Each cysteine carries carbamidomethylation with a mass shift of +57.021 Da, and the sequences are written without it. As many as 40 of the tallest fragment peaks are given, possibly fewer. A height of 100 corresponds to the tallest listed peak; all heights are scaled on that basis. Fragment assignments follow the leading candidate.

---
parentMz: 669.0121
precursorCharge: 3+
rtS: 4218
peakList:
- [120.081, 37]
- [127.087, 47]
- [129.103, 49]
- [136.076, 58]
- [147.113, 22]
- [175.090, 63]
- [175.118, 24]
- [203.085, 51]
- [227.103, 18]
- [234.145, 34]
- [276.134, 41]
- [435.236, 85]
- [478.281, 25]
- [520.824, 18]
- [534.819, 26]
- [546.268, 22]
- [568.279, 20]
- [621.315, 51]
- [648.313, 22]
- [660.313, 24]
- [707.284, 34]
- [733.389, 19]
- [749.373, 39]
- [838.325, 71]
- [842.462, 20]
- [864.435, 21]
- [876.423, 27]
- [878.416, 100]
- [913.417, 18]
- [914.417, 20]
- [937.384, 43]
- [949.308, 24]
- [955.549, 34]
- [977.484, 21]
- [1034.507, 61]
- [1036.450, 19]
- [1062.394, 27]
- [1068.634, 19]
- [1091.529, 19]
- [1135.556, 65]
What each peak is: 120.081 is imm F | 175.118 is y1 | 478.281 is b9^2+ | 842.462 is b8 | 955.549 is b9
Proposed peptide: TIEELAGKLEFENELNR (60%)
Likely co-fragmented peptide: AMTGVEQWPYR (2+, m/z 669.32): 203.085 is b2 | 435.236 is y3 | 621.315 is y4 | 749.373 is y5 | 878.416 is y6 | 977.484 is y7 | 1034.507 is y8 | 1135.556 is y9

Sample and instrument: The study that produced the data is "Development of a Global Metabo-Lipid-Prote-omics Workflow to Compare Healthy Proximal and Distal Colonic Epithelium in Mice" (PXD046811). This one is from Mus musculus. Sample conditions: genotype: wild type; health: healthy. Digestion was done with trypsin. The instrument in this experiment was Q Exactive HF-X; ions were fragmented by HCD.